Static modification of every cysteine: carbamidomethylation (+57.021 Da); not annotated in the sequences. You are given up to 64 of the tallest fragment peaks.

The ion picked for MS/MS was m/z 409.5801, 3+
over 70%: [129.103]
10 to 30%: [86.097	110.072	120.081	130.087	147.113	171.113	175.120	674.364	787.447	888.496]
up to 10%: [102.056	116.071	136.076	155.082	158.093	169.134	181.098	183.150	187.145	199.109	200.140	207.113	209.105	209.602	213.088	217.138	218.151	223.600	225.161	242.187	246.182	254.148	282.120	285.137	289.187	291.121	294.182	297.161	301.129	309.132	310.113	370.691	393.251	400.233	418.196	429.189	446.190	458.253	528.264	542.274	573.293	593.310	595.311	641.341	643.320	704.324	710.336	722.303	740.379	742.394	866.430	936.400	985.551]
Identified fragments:
m/z 147.113: y1 +K
m/z 246.182: y2 +V
m/z 393.251: y3 +F
m/z 674.364: y6 +GSH
m/z 787.447: y7 +L
m/z 888.496: y8 +T
m/z 985.551: y9 +P
m/z 242.187: b2 +LK
m/z 129.103: y1-H2O
m/z 130.087: y1-NH3
m/z 225.161: b2-NH3
m/z 282.120: int(GSH)
m/z 429.189: int(GSHF)
m/z 593.310: int(PTLGSH)
m/z 86.097: immonium L/I
m/z 110.072: immonium H
m/z 120.081: immonium F
Putative peptide: LKPTLGSHFVK
Estimated probability: 0.99
Modifications: none
Precursor error: +0.1 ppm
Precursor neutral mass: 1225.718 Da

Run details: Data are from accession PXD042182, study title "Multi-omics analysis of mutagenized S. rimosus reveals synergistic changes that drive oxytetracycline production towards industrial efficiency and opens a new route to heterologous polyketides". The sample under study is from Streptomyces rimosus subsp. rimosus. The sample: material: cells. For digestion, trypsin was used. The mass spectrometer used for acquisition was Q Exactive HF. Note that fragments of known charge are reported as if singly charged.